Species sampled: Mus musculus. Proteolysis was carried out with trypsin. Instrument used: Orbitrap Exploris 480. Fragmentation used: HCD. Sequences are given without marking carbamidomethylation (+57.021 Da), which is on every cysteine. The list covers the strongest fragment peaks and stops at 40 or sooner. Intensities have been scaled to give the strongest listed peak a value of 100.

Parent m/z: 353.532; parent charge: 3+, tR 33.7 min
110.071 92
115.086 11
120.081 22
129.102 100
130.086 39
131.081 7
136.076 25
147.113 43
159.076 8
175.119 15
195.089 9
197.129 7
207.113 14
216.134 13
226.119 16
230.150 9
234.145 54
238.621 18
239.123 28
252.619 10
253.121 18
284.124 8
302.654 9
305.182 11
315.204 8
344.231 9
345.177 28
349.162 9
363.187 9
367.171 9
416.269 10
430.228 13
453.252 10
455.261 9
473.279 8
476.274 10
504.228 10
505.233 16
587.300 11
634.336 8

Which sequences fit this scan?
KTPQQLESK - almost certain, 99%

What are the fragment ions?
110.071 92 unknown
115.086 11 unknown
120.081 22 unknown
129.102 100 y1-18
130.086 39 y1-17
131.081 7 unknown
136.076 25 unknown
147.113 43 y1
159.076 8 unknown
175.119 15 unknown
195.089 9 unknown
197.129 7 unknown
207.113 14 unknown
216.134 13 y2-18
226.119 16 unknown
230.150 9 b2
234.145 54 y2
238.621 18 unknown
239.123 28 unknown
252.619 10 unknown
253.121 18 unknown
284.124 8 unknown
302.654 9 unknown
305.182 11 unknown
315.204 8 unknown
344.231 9 unknown
345.177 28 y3-18
349.162 9 unknown
363.187 9 y3
367.171 9 unknown
416.269 10 unknown
430.228 13 unknown
453.252 10 unknown
455.261 9 b4
473.279 8 unknown
476.274 10 y4
504.228 10 unknown
505.233 16 unknown
587.300 11 y5-17
634.336 8 unknown